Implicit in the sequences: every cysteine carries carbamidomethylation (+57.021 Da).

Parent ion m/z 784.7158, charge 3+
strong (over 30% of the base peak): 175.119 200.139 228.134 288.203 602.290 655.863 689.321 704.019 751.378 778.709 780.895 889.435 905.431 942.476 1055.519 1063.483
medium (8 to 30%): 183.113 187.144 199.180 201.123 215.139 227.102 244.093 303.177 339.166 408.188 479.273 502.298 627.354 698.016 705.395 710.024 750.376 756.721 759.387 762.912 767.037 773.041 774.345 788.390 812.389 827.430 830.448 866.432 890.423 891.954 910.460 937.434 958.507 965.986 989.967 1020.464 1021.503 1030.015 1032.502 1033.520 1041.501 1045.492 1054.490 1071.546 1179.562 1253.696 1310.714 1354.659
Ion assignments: 778.709: p-H2O^3+, 1032.502: y9, 759.387: y7, 937.434: y16^2+, 479.273: b4, 1179.562: y10
Potential peptides:
- RPPQPPGPCWFCLASPEVEK 60%
- none of these 40%
Measured neutral mass: 2351.126 Da
Probably mixed in: ENPETEEDVGPVVQHIYELR/3 at m/z 785.05, with 175.119: y1, 244.093: b2, 288.203: y2, 830.448: y6, 958.507: y7, 1253.696: y10, 1310.714: y11

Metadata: The sample was prepared from Cricetulus griseus. Conditions of this sample: strain: CHO-K1GS (non-antibody producing); material: cell pellet; medium: CD FortiCHO with 4 mM L-glutamine; treatment: cycloheximide before harvest; dose: 100 µg/ml for 5 min; time: 96 h (exponential phase). The enzyme used for digestion was trypsin. Tandem mass spectra were obtained on Orbitrap Eclipse by means of HCD fragmentation.